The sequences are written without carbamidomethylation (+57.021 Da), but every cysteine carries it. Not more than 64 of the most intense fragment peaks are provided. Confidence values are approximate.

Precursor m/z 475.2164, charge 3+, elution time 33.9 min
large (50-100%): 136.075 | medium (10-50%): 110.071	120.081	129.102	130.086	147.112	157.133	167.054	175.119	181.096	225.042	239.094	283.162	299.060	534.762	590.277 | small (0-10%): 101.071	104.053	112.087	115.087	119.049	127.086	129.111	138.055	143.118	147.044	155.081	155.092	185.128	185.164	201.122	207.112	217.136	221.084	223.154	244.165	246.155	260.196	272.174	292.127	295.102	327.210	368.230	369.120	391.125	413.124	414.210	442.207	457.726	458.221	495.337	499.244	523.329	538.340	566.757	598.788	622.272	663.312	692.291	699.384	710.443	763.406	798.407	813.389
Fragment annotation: y1 (175.12), y4^2 (283.16), y6^2 (414.21), y7^2 (457.73), y9^2 (566.76), b2 (292.13), y5-17 (663.31), y9-64^2 (534.76), y10-17^2 (622.27), imm. Q (101.07), imm. M (104.05), imm. R-17 (112.09), imm. F (120.08), imm. Y (136.08)
Hits:
* YQAM(+15.99)SFDAYRR, 0.99
Intensity explained: 34%
Bond coverage: 5 of 10
Species: Nitrospira moscoviensis
Order taken from the database: Y1-Q2, A3-M4, F6-D7, A8-R10

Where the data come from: Biological source: Nitrospira moscoviensis. Sample conditions: run type: fraction series; strain: M-1; genome: NZ_CP011801.1; material: cells; medium: NOB mineral salts medium with nitrite; setting: membrane bioreactor, steady state; extract: soluble protein fraction, high pH reversed-phase fractionated; fraction: high pH fraction 4. Protein digestion was performed with trypsin. Run on Q Exactive.